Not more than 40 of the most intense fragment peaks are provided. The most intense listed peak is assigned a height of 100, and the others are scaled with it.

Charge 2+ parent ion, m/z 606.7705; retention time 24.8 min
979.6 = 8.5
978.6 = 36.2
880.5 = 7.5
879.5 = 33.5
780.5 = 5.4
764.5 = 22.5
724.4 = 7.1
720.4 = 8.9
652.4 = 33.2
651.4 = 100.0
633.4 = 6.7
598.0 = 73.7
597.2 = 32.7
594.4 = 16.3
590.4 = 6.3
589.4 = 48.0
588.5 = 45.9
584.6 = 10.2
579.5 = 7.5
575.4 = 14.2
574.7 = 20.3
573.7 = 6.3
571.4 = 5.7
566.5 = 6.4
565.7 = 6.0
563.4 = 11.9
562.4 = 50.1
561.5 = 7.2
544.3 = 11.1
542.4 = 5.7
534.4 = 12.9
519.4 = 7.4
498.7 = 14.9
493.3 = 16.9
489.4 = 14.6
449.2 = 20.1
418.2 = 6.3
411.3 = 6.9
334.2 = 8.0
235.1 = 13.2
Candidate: SM(ox)VDIGTGM(ox)NR (99%)
Calculated mass: 1211.5275 Da; Precursor error: -0.8 ppm; Matched intensity: 64%; Bond coverage: 6 of 10; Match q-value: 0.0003; From protein: Pyrimidine-nucleoside phosphorylase (pdp, Q18B84)
Labelled peaks: 493.3 y(4); 594.4 y(5); 651.4 y(6); 764.5 y(7); 879.5 y(8); 978.6 y(9); 235.1 b(2); 334.2 b(3); 449.2 b(4); 562.4 b(5); 720.4 b(7); 418.2 y(3)-H2O; 633.4 y(6)-H2O; 544.3 b(5)-H2O; 534.4 a(5); 598.0 precursor-H2O²⁺; 563.4 b(5) iso1; 652.4 y(6) iso1; 880.5 y(8) iso1; 979.6 y(9) iso1

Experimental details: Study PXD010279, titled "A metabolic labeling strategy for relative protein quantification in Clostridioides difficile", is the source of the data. Origin (species): Clostridioides difficile 630. Cytosolic protein from sonicated cells, 14N sample mixed 1:1 with 15N heavy standard, SDS-PAGE with 10 gel slices, in-gel trypsin digestion, iRT peptides; nanoLC C18 80 min gradient, LTQ Orbitrap Velos Pro, top-20 DDA. The sample: strain: 630Δerm; material: cells; extract: cytosolic protein fraction; medium: brain heart infusion (BHI) complex medium; time: late exponential phase; internal standard: 15N-labelled cells grown on 15N-CDCM. Digest: trypsin. Spectra were acquired by CID fragmentation; the instrument was LTQ Orbitrap Velos. Fragment tolerance: 0.5 m/z.